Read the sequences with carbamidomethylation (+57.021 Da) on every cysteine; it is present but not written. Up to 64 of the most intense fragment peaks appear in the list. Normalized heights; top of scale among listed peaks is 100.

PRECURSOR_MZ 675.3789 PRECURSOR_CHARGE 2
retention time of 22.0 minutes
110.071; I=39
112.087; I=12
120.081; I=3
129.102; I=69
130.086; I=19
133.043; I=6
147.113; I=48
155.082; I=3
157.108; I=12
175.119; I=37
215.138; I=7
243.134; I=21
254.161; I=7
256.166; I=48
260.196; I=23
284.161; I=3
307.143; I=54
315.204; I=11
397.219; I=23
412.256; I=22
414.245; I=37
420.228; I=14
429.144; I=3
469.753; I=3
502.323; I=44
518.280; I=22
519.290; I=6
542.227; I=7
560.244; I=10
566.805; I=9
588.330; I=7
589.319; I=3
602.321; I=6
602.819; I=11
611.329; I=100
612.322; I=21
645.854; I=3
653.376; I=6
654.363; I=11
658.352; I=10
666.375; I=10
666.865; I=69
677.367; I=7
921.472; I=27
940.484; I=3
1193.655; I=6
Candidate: RPRPTICGPPAK
Confidence in the match: 0.99
Explained intensity: 38%
Order not shown by the fragments: P4-G8
Peaks accounted for:
m/z 112.087: immonium R-NH3
m/z 129.102: y1-H2O
m/z 130.086: y1-NH3
m/z 133.043: immonium C(cam)
m/z 147.113: y1
m/z 254.161: b2
m/z 315.204: y3
m/z 412.256: y4
m/z 469.753: b8²⁺
m/z 518.280: b9²⁺
m/z 566.805: b10²⁺
m/z 602.321: b11²⁺
m/z 666.375: precursor-H2O²⁺
m/z 666.865: precursor-NH3²⁺
m/z 921.472: b8-NH3
m/z 940.484: y9
m/z 1193.655: y11

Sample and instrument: Organism: Arabidopsis thaliana. The study sought candidate interactors of post-Golgi Rab GTPases in Arabidopsis roots. GFP-tagged RAB-A5c, RAB-A2a and RAB-G3f were pulled down with anti-GFP beads from crosslinked microsomes, with untagged wild-type Col-0 plants as control, about three replicates per line. Interactor lists were ranked by comparing the proteomes. The sample: strain: Col-0; material: roots; treatment: naphthyl acetic acid; dose: 5 µM; time: 3 days after treatment (17 days growth); medium: 0.3x Murashige and Skoog, 1% sucrose, liquid; extract: anti-GFP co-immunoprecipitation of crosslinked microsomes. Digestion: trypsin. Recorded on Q Exactive.